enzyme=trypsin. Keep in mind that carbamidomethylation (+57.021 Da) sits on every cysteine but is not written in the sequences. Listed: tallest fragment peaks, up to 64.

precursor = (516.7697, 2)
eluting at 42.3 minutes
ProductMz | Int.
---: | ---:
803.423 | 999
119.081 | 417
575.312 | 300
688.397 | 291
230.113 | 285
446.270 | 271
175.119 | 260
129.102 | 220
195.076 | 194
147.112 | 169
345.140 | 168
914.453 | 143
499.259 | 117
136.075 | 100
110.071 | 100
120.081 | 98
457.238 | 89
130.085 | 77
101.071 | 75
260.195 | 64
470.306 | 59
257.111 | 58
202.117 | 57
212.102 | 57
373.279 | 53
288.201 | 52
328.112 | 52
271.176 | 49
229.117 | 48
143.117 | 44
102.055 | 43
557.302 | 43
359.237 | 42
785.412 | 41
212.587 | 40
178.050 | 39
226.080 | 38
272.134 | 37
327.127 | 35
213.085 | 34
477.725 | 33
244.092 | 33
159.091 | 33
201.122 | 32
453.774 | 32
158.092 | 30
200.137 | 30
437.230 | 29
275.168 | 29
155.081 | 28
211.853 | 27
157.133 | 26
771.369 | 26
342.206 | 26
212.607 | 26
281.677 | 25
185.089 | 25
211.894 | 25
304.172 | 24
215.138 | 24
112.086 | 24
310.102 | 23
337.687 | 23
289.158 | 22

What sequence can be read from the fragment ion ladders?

The precursor is at m/z 516.7697, its charge is 2+, and its neutral mass is 1031.525 Da.

y series, reading in from the C-terminus, initial value water plus a proton (19.018):
y1 175.119: +156.101 = R
y2 288.201: +113.082 = L/I
y3 359.237: +71.036 = A
y4 446.270: +87.033 = S
y5 575.312: +129.042 = E
y6 688.397: +113.085 = L/I
y7 803.423: +115.026 = D
MH+ minus the last y ion: 229.11 = tentatively Q + T, order unknown

The b series is read from the N-terminus and starts from a proton (1.007):
b2 230.113: +229.106 = tentatively Q + T, order unknown
b3 345.140: +115.027 = D

Sequence with mass gaps: [229.106 Da]DLESALR. Read L as L or I.

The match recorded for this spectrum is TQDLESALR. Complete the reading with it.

229.106 = TQ (calculated 229.106)
Whole peptide: calculated 1031.525 Da, measured 1031.525.

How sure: 99%
Peak annotations: [(175.12, "y1"), (288.20, "y2"), (359.24, "y3"), (446.27, "y4"), (575.31, "y5"), (688.40, "y6"), (803.42, "y7"), (230.11, "b2"), (345.14, "b3"), (158.09, "y1-NH3"), (271.18, "y2-NH3"), (557.30, "y5-H2O"), (785.41, "y7-H2O"), (914.45, "y8-NH3"), (457.24, "y8-H2O^2"), (212.10, "b2-H2O"), (213.09, "b2-NH3"), (327.13, "b3-H2O"), (328.11, "b3-NH3"), (202.12, "a2"), (201.12, "int DL-CO"), (229.12, "int DL"), (244.09, "int QD"), (101.07, "immonium Q"), (102.06, "immonium E"), (112.09, "immonium R-NH3")]